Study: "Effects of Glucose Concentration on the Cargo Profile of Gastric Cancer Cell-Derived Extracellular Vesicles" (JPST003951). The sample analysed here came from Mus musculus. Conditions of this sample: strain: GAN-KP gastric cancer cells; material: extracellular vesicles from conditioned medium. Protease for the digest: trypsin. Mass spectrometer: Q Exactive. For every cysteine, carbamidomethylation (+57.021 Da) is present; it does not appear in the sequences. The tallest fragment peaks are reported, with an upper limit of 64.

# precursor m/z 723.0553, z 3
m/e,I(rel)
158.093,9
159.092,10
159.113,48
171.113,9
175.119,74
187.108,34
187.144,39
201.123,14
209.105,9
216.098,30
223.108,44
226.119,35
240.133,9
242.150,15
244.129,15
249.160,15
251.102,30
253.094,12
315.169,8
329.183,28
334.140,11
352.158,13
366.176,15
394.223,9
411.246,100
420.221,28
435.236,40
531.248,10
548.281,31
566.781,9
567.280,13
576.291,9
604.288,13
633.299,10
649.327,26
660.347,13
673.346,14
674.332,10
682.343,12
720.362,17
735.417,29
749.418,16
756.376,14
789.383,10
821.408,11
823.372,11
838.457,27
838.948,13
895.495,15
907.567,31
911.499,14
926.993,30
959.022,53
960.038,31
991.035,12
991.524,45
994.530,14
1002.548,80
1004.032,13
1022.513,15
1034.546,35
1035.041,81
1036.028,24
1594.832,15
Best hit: VSGALIRPLPSQQM[Oxidation]FDHVR
Match confidence: fairly high
PTMs: oxidation on M14
Molecular formula: C95H155N29O27S
Mass error: +3.4 ppm
Matched intensity: 49%
Cleavages seen: 8 of 18
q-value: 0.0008
Species: Mus musculus
Stretches of unproven order: L5-L9, P10-M14, F15-D16, H17-V18
Peaks accounted for: y1 = 175.12; y3 = 411.25; y5 = 673.35; y15^2+ = 926.99; y17^2+ = 991.04; y18^2+ = 1034.55; b2 = 187.11; b3 = 244.13; b4 = 315.17; b9 = 907.57; y1-NH3 = 158.09; y3-NH3 = 394.22; y6-CH4SO = 756.38; y17-CH4SO^2+ = 959.02; y18-CH4SO^2+ = 1002.55; b3-H2O = 226.12; a2 = 159.11; internal SGA = 216.10; internal GAL = 242.15; internal SGAL = 329.18; y18^2+ isotope = 1035.04